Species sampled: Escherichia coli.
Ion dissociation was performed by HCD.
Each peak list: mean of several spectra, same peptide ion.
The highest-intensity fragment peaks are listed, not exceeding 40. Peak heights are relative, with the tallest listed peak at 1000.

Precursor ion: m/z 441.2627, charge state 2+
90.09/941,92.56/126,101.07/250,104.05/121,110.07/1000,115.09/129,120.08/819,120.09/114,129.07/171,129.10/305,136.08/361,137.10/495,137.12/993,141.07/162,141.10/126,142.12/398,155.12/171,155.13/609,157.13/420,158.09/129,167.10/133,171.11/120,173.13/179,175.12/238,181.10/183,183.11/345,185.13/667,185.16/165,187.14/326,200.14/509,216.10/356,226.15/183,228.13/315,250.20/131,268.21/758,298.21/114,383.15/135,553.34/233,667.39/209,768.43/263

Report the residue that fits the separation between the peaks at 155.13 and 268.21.
A difference of 113.08 is observed; it matches leucine or isoleucine (L/I), residue mass 113.08.

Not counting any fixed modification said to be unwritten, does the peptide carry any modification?
Yes, this peptide has a heavy SILAC label on K8.

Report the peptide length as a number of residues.
8 residues long.

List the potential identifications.
ITNLGDLK[+8.0142] (0.99)

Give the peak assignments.
y1-H2O at 137.12, y2 at 268.21, y1 at 155.13, a2 at 187.14, y7 at 768.43, y5 at 553.34, y6 at 667.39, y2-H2O at 250.20

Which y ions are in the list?
y1, y2, y5, y6 and y7.

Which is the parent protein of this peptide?
Riboflavin synthase (ribC, P0AFU8), residues 70 to 77.

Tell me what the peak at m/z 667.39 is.
That's y6 at m/z 667.39, in other words the last 6 residues (NLGDLK), charge 1+.